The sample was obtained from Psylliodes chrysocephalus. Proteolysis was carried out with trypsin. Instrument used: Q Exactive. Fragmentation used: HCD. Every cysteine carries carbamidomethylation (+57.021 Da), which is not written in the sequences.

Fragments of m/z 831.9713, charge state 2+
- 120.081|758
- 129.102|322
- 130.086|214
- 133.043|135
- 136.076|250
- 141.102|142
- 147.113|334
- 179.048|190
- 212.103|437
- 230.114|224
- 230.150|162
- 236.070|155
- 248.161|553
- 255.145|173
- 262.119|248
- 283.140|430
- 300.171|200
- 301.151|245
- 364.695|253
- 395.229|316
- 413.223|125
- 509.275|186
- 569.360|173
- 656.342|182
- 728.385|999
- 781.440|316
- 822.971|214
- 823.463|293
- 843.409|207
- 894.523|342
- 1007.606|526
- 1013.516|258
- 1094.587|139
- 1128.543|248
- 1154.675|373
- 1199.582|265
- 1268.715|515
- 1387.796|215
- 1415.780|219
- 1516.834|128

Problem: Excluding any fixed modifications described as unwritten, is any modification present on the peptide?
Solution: No, nothing to report.

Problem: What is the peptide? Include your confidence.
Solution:
1. IWLRPDIIFNFTK	99%

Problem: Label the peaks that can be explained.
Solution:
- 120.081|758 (Imm-F)
- 129.102|322 (y1-18)
- 130.086|214 (y1-17)
- 133.043|135 (unassigned)
- 136.076|250 (unassigned)
- 141.102|142 (unassigned)
- 147.113|334 (y1)
- 179.048|190 (unassigned)
- 212.103|437 (unassigned)
- 230.114|224 (unassigned)
- 230.150|162 (y2-18)
- 236.070|155 (unassigned)
- 248.161|553 (y2)
- 255.145|173 (unassigned)
- 262.119|248 (int. FN)
- 283.140|430 (unassigned)
- 300.171|200 (b2)
- 301.151|245 (unassigned)
- 364.695|253 (unassigned)
- 395.229|316 (y3)
- 413.223|125 (unassigned)
- 509.275|186 (y4)
- 569.360|173 (b4)
- 656.342|182 (y5)
- 728.385|999 (unassigned)
- 781.440|316 (b6)
- 822.971|214 (p-18^2)
- 823.463|293 (p-17^2)
- 843.409|207 (unassigned)
- 894.523|342 (b7)
- 1007.606|526 (b8)
- 1013.516|258 (unassigned)
- 1094.587|139 (y9)
- 1128.543|248 (unassigned)
- 1154.675|373 (b9)
- 1199.582|265 (unassigned)
- 1268.715|515 (b10)
- 1387.796|215 (a11)
- 1415.780|219 (b11)
- 1516.834|128 (b12)

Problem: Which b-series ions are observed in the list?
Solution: b2, b4, b6, b7, b8, b9, b10, b11 and b12.

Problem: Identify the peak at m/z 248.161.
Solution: Ion y2 is the peak at m/z 248.161: the last 2 residues (TK), charge 1+.